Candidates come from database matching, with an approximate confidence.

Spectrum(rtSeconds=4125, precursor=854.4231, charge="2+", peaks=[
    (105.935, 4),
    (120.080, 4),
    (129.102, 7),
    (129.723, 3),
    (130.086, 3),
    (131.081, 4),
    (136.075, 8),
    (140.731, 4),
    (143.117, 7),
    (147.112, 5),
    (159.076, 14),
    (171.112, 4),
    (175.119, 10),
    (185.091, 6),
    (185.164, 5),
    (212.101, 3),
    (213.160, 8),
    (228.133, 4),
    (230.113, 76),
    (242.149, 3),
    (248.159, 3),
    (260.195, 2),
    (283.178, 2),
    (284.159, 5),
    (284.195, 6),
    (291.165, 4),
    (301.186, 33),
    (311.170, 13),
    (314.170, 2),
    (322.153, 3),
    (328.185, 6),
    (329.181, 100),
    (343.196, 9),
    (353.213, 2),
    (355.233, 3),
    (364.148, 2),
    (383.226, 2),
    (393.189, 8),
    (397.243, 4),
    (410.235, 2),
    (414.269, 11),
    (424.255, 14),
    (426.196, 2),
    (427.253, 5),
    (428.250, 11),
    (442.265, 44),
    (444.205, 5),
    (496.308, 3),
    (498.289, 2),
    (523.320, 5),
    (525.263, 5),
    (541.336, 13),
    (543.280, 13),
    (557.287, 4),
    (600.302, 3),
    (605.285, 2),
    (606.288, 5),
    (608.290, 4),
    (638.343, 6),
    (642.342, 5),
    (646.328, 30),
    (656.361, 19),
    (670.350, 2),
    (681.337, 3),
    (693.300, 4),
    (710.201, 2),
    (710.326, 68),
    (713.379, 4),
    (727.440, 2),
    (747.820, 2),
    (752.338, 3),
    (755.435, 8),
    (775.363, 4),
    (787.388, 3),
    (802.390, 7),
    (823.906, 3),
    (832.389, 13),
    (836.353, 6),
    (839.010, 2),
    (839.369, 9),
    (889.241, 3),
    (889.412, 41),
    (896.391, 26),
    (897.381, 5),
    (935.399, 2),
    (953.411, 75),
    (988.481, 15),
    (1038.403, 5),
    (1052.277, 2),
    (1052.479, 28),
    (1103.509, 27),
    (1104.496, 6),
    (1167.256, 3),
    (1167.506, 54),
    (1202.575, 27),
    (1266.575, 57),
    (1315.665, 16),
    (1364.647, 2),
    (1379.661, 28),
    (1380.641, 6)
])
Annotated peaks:
329.181,b4
230.113,b3
953.411,y9
710.326,y6
1266.575,y12
1167.506,y11
442.265,b5
889.412,y9-CH4SO
301.186,a4
646.328,y6-CH4SO
1052.479,y10
1379.661,y13
1202.575,y12-CH4SO
1103.509,y11-CH4SO
896.391,y8
656.361,b7
1315.665,y13-CH4SO
988.481,y10-CH4SO
424.255,b5-H2O
159.076,b2
541.336,b6
832.389,y8-CH4SO
311.170,b4-H2O
414.269,a5
175.119,y1
839.369,y7
213.160,internal VI
755.435,b8
136.075,immonium Y
393.189,y3
802.390,y16-NH3^2+
143.117,internal AV-CO
638.343,b7-H2O
284.195,internal AVI
328.185,internal IVD
185.164,internal VI-CO
427.253,internal VIVD
523.320,b6-H2O
171.112,internal AV
131.081,a2
693.300,y6-NH3
355.233,internal AAVI
322.153,y2
242.149,internal AAV
212.101,b3-H2O
935.399,y9-H2O
314.170,internal VDV
Matches:
  SAAVIVDVGGEPGYAM[Oxidation]R (0.99)
Modified residues: oxidation on M16
Elemental formula: C73H118N20O25S
Theoretical neutral mass: 1706.8298 Da
Mass error: +1.1 ppm
Explained intensity: 82%
Backbone bonds with an ion: 13 of 16
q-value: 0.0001
Source protein: AMP-dependent synthetase/ligase domain-containing protein (Mp_1g26180, A0AAF6AUF4)
Protein positions: 64-80
Species: Marchantia polymorpha
Order not fixed by the main ion series: S1-A2, P12-Y14

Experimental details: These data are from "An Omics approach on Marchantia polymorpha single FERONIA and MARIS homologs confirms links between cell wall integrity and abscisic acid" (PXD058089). Sample source (organism): Marchantia polymorpha. Experimental condition: run type: fraction series; material: thallus with rhizoids; pooled conditions: Tak-1, Tak-2, Mpfer-1, Mpmri-1; extract: strong cation exchange fractionation; fraction: SCX fraction 5. Proteolysis: trypsin. For these measurements the instrument was Q Exactive Plus and fragmentation was done by HCD.